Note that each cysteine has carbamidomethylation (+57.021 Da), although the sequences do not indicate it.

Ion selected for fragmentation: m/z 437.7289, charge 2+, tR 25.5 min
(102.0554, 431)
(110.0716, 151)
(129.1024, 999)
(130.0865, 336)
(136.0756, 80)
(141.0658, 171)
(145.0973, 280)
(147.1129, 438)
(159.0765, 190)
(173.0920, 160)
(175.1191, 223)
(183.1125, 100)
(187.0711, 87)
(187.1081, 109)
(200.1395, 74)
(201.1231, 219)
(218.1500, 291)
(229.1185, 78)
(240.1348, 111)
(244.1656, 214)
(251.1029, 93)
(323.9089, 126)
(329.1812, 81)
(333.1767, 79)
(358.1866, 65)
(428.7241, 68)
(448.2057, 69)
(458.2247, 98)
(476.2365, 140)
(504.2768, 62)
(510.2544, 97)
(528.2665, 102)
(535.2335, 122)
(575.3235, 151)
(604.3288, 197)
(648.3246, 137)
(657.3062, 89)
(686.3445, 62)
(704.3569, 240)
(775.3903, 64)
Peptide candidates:
- (+27.99)-LEKEEAK | high
Chemical formula: C37H63N9O15 | Calculated monoisotopic mass: 873.4444 Da | Share of listed intensity explained: 54% | Cleavages seen: 5 of 6 | Source protein: cAMP-dependent protein kinase type I-alpha regulatory subunit (PRKAR1A, P10644) | Taxon: Homo sapiens | Order taken from the database: L1-E2
Peak identities: 147.1129 y1, 218.1500 y2, 476.2365 y4, 604.3288 y5, 528.2665 b4, 657.3062 b5, 129.1024 y1-18, 130.0865 y1-17, 200.1395 y2-18, 201.1231 y2-17, 329.1812 y3-18, 458.2247 y4-18, 358.1866 y6-18^2, 510.2544 b4-18, 428.7241 prec-18^2, 102.0554 immonium E

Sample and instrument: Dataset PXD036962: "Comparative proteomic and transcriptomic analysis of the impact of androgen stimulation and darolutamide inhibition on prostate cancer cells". This sample is of Homo sapiens origin. Enzymatic digestion was performed using trypsin. MS/MS on Q Exactive Plus, fragmentation by HCD.